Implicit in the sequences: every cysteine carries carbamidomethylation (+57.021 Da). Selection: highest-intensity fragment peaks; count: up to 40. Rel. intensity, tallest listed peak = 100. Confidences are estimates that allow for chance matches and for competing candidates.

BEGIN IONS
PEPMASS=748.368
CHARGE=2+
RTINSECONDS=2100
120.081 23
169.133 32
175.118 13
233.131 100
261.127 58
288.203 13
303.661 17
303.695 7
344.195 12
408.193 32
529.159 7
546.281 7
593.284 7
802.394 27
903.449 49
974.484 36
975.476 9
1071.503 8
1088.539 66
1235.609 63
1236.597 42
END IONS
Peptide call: M[Oxidation]LFNATQQEELR (confidence 99%)
Matched intensity: 82%; Measured neutral mass: 1494.721 Da
Ion assignments: y1 (175.12) | y2 (288.20) | y4 (546.28) | y6 (802.39) | y7 (903.45) | y8 (974.48) | y9 (1088.54) | y10 (1235.61) | b2 (261.13) | b3 (408.19) | b5 (593.28) | y9-NH3 (1071.50) | b3-CH4SO (344.20) | a2 (233.13) | F immonium (120.08)

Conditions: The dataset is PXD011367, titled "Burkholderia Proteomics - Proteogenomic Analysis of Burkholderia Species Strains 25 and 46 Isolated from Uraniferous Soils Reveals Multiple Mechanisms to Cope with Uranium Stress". The sample was sourced from Burkholderia sp. H5.7(2011). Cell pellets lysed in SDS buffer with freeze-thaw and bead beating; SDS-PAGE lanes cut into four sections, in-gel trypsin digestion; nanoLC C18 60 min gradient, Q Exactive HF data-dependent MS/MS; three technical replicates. Conditions of this sample: strain: SRS-46; genome: SAMN08567954; material: cells; treatment: untreated (no uranium); dose: 0 µM uranium; time: 1 day; medium: 4 M medium with 0.04% yeast extract. Enzyme: trypsin.